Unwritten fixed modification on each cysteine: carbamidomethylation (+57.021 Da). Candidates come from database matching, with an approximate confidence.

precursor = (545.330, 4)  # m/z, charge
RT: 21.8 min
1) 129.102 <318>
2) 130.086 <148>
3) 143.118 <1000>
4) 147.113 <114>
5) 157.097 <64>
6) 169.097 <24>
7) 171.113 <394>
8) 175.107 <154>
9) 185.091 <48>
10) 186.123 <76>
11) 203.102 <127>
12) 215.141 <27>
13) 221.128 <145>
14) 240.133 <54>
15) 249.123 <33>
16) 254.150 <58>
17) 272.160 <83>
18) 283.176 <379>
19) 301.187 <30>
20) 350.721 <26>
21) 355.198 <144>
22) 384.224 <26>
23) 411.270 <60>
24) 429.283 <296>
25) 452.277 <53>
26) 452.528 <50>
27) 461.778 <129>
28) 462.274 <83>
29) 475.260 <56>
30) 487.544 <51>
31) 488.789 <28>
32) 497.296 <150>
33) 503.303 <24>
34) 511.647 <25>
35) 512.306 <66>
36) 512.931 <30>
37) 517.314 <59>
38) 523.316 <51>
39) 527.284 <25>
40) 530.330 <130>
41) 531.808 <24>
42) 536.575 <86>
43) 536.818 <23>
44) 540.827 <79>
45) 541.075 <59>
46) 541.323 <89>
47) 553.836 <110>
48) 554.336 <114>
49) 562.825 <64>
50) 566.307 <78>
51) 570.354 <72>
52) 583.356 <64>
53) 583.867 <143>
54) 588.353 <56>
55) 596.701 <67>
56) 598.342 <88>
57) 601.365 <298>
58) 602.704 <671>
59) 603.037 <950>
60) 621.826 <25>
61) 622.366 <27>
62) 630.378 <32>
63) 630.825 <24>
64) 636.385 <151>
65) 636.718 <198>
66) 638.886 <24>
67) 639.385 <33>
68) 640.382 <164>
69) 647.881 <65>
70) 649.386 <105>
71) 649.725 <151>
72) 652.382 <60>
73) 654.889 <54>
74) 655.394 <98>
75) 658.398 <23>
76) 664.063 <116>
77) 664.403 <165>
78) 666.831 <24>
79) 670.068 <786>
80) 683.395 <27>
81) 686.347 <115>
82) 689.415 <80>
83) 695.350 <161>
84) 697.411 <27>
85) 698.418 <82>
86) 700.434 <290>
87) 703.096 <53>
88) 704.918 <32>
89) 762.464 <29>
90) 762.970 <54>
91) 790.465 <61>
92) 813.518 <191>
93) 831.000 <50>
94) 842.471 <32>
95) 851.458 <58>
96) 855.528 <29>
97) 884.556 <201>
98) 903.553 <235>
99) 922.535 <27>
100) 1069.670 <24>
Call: AVTTPGKKGATPGKALVATPGKK
Estimated confidence: firm, 99%
Calculated mass: 2177.2896 Da
Organism: Homo sapiens
Measured neutral mass: 2177.291 Da
Stretches of unproven order: G9-T11, G13-K14, P20-K22
Interpreted peaks:
m/z 129.102: y1-H2O
m/z 130.086: y1-NH3
m/z 143.118: a2
m/z 147.113: y1
m/z 171.113: b2
m/z 175.107: internal TT-CO
m/z 185.091: internal TT-H2O
m/z 186.123: internal GK
m/z 203.102: internal TT
m/z 254.150: b3-H2O
m/z 272.160: b3
m/z 283.176: internal PGK
m/z 301.187: y6 2+
m/z 350.721: y7 2+
m/z 355.198: b4-H2O
m/z 384.224: internal TPGK
m/z 411.270: y4-H2O
m/z 429.283: y4
m/z 527.284: b6
m/z 530.330: y5
m/z 540.827: parent-H2O 4+
m/z 541.075: parent-NH3 4+
m/z 541.323: parent-NH3 4+ iso1
m/z 570.354: y18 3+
m/z 583.356: y6-H2O
m/z 583.867: y12 2+
m/z 601.365: y6
m/z 602.704: y19 3+
m/z 603.037: y19 3+ iso1
m/z 636.385: y20 3+
m/z 636.718: y20 3+ iso1
m/z 647.881: b14 2+
m/z 670.068: y21 3+
m/z 683.395: b15 2+
m/z 689.415: y15-H2O 2+
m/z 698.418: y15 2+
m/z 700.434: y7
m/z 703.096: y22 3+
m/z 762.464: y16 2+
m/z 813.518: y8
m/z 884.556: y9
m/z 903.553: y19 2+
m/z 1069.670: y11

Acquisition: The sample derives from Homo sapiens. Digestion enzyme: trypsin. Precursors were fragmented using HCD.